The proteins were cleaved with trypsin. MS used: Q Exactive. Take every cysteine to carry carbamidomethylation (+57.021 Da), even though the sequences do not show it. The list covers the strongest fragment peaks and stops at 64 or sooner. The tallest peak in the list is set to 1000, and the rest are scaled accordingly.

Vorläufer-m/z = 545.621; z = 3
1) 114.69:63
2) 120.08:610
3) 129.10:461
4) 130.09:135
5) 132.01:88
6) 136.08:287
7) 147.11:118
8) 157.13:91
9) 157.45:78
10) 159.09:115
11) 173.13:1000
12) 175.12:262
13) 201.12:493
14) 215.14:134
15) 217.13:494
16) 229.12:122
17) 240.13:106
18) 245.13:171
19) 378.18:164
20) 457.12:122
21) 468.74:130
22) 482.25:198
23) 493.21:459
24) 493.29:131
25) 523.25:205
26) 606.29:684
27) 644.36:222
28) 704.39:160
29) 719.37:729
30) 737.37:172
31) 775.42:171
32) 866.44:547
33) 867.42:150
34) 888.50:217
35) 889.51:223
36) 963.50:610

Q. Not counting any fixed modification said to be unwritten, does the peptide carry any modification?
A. No, none.

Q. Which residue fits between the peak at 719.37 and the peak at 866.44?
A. The distance between the peaks is 147.07, which fits the residue mass of phenylalanine (F), 147.07.

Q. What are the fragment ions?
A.
mz,ion
120.08,immonium F
129.10,y1-H2O
130.09,y1-NH3
147.11,y1
157.13,a2
201.12,y2-NH3
217.13,internal PF-CO
229.12,internal ID
245.13,internal PF
378.18,y3
482.25,y8 2+
493.21,y4
606.29,y5
719.37,y6
866.44,y7
963.50,y8

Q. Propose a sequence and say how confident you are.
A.
1. IAASESLPFLIDCAK (secure)